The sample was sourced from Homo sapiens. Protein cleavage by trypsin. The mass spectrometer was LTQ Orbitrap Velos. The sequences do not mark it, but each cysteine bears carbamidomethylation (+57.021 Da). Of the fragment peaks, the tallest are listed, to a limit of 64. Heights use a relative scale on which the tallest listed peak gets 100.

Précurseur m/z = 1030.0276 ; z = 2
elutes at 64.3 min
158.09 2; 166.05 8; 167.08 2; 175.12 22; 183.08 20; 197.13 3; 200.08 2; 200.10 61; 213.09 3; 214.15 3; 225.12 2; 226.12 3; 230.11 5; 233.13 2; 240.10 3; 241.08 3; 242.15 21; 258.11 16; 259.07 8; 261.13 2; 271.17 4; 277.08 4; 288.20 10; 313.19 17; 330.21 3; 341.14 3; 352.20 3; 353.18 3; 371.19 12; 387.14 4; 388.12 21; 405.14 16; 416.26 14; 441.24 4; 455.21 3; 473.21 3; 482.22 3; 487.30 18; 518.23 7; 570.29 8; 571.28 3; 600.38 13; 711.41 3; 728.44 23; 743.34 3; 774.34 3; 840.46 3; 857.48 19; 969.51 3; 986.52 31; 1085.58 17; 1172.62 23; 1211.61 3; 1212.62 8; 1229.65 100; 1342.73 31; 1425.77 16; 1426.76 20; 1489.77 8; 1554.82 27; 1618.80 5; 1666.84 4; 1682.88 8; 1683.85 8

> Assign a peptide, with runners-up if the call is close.
AQIQEM[Oxidation]IGSVEEQLAQLR 99%

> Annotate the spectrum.
- 175.12: y_1 +R
- 288.20: y_2 +L
- 416.26: y_3 +Q
- 487.30: y_4 +A
- 600.38: y_5 +L
- 728.44: y_6 +Q
- 857.48: y_7 +E
- 986.52: y_8 +E
- 1085.58: y_9 +V
- 1172.62: y_10 +S
- 1229.65: y_11 +G
- 1342.73: y_12 +I
- 1489.77: y_13 +M[Oxidation]
- 1618.80: y_14 +E
- 200.10: b_2 +AQ
- 313.19: b_3 +I
- 441.24: b_4 +Q
- 570.29: b_5 +E
- 158.09: y_1-NH3
- 271.17: y_2-NH3
- 711.41: y_6-NH3
- 840.46: y_7-NH3
- 1212.62: y_11-NH3
- 1425.77: y_13-CH4SO
- 1554.82: y_14-CH4SO
- 183.08: b_2-NH3
- 214.15: int QI-CO
- 230.11: int QE-CO
- 233.13: int M[Oxidation]I-CO
- 240.10: int QE-H2O
- 242.15: int QI
- 258.11: int QE
- 259.07: int EM[Oxidation]-H2O
- 261.13: int M[Oxidation]I
- 277.08: int EM[Oxidation]
- 353.18: int IQE-H2O
- 371.19: int IQE
- 387.14: int QEM[Oxidation]-H2O
- 405.14: int QEM[Oxidation]
- 518.23: int IQEM[Oxidation]